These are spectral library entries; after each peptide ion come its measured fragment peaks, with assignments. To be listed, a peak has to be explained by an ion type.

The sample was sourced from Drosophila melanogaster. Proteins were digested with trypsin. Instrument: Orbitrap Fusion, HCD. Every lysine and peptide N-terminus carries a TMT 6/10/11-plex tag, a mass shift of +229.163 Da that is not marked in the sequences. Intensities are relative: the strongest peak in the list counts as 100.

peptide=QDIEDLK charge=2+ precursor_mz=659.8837
BEGIN PEAKS
201.123 ... 3 = int. DI-CO
229.118 ... 5 = int. DI
230.170 ... 100 = cleaved tag
330.233 ... 17 = a1
358.228 ... 29 = b1
376.275 ... 50 = y1
473.188 ... 2 = int. DIED
473.254 ... 90 = b2
489.359 ... 93 = y2
558.344 ... 5 = a3
586.338 ... 20 = b3
604.385 ... 22 = y3
650.878 ... 8 = parent-H2O^2
651.371 ... 10 = parent-NH3^2
687.386 ... 5 = a4
715.381 ... 26 = b4
733.428 ... 21 = y4
813.380 ... 3 = b5-NH3
830.408 ... 98 = b5
846.512 ... 35 = y5
915.496 ... 3 = a6
943.490 ... 16 = b6
961.544 ... 25 = y6
END PEAKS
Certainty: 0.99